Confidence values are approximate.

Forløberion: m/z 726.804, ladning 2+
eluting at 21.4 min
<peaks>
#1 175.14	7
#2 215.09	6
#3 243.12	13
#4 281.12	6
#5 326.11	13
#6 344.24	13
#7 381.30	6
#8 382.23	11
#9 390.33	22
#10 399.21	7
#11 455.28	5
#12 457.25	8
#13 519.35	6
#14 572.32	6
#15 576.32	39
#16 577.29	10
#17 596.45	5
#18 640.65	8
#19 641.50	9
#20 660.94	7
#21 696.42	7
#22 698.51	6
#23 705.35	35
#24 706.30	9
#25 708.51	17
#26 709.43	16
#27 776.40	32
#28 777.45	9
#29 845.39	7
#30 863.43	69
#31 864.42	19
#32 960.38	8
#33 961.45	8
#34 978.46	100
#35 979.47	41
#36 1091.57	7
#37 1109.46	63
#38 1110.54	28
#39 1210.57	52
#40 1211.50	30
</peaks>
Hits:
#1 GGQTMDSAEGESQR - almost certain, 99%
Elemental formula: C54H89N19O26S
Intensity explained: 87%
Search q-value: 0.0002
Residues the ladder does not order: G2-Q3, S12-Q13
Interpreted peaks: 978.46 is y9 | 863.43 is y8 | 1109.46 is y10 | 1210.57 is y11 | 979.47 is y9 isotope | 576.32 is y5 | 705.35 is y6 | 776.40 is y7 | 1211.50 is y11 isotope | 1110.54 is y10 isotope | 390.33 is y3 | 864.42 is y8 isotope | 326.11 is b4-H2O | 243.12 is b3 | 344.24 is b4 | 577.29 is y5 isotope | 777.45 is y7 isotope | 706.30 is y6 isotope | 457.25 is b5-H2O | 961.45 is y9-NH3 | 960.38 is y9-H2O | 660.94 is y12-H2O 2+ | 175.14 is y1 | 1091.57 is y10-H2O | 845.39 is y8-H2O | 215.09 is a3 | 519.35 is y4 | 572.32 is b6-H2O | 698.51 is y13 2+

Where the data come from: Sample details: organism: enrichment culture (Acetobacterium wieringae and Comamonas sp.); material: cells; medium: H2/bicarbonate minimal medium; treatment: no isoprene; time: 10 days. Proteins were cut into peptides with trypsin. Instrument: Orbitrap Fusion Lumos, HCD. Fragment tolerance: 0.5 m/z.